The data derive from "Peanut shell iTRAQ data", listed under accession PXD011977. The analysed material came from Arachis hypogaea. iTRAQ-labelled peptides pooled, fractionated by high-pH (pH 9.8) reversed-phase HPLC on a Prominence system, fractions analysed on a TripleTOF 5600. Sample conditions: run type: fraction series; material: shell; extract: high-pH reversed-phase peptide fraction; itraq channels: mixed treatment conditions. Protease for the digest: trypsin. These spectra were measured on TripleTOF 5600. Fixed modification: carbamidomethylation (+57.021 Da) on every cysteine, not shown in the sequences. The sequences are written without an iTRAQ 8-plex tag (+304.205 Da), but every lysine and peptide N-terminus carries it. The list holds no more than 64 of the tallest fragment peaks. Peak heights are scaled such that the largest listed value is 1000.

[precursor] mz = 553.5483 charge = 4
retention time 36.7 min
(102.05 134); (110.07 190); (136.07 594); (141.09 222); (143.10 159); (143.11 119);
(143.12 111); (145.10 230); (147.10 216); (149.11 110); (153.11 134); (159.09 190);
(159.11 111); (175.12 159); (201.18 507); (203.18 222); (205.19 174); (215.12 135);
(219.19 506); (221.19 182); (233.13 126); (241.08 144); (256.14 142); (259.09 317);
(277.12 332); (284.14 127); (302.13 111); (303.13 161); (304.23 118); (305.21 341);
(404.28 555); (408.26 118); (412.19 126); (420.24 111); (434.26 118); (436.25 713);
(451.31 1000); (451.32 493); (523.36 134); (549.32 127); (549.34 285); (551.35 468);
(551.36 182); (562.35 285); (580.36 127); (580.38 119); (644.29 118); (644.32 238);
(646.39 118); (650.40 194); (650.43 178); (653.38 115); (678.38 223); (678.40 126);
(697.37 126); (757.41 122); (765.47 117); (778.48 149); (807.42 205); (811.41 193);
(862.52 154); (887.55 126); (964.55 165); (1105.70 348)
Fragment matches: imm Y (136.07); b1 (404.28); y1 (451.32); a2 (523.36); b2 (551.35); y2-H2O (562.35); y2 (580.36); y8-NH3^2 (644.32); b3 (650.43); b4 (778.48); b6 (964.55)
Rank 1: VFVQEGIYDEFEK [0.95]
Modifications: only the fixed ones | Chemical formula: C89[13C]14H155N21[15N]2O30 | Precursor mass error: -3.6 ppm | Cleavages seen: 7 of 12 | Precursor neutral mass: 2210.164 Da